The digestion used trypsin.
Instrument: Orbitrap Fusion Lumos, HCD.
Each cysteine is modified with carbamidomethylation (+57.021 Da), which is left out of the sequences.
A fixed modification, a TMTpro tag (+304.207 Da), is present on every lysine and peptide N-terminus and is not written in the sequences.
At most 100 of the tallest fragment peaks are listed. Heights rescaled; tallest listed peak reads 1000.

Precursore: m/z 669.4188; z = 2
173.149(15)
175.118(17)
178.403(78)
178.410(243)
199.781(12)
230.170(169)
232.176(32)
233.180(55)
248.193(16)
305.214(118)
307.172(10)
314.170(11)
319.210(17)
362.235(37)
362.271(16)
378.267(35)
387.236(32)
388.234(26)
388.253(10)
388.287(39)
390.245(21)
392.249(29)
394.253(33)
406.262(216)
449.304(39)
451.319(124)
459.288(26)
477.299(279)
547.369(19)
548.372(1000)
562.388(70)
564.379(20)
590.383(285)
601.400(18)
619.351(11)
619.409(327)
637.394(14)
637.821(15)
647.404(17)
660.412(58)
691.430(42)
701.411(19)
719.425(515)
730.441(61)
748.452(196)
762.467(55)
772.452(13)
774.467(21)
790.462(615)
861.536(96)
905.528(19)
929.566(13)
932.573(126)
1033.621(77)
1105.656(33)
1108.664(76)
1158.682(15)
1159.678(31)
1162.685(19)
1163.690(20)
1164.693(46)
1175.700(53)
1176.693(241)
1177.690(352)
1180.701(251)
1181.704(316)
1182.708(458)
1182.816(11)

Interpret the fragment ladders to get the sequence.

The precursor, m/z 669.4188 with charge state 2+, has neutral mass 1336.823 Da.

y series, reading in from the C-terminus, initial value water plus a proton (19.018):
y1 451.319: +432.301 = K(+304.21)
y2 548.372: +97.053 = P
y3 619.409: +71.037 = A
y4 748.452: +129.043 = E
y5 861.536: +113.084 = L/I
y6 932.573: +71.037 = A
From the final y ion to the whole peptide (MH+): 405.26 = T with the terminal +304.21

b series from the N-terminal end, starting value H+ (1.007):
b1 406.262: +405.255 = T with the terminal +304.21
b2 477.299: +71.037 = A
b3 590.383: +113.084 = L/I
b4 719.425: +129.042 = E
b5 790.462: +71.037 = A
How far from the last b ion to MH+ minus water? 529.36 = possibly K(+304.21) + P

matched_peptide = TAIEAPK; calculated_mass = 1336.821 Da. The mass differences alone cannot distinguish L from I.

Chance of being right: 99%
Assigned peaks:
mz,ion
305.214,intact tag
314.170,AIE internal
378.267,a1
406.262,b1
449.304,a2
451.319,y1
459.288,b2-18
477.299,b2
548.372,y2
562.388,a3
590.383,b3
601.400,y3-18
619.409,y3
660.412,precursor-18^2+
691.430,a4
701.411,b4-18
719.425,b4
730.441,y4-18
748.452,y4
762.467,a5
772.452,b5-18
790.462,b5
861.536,y5
932.573,y6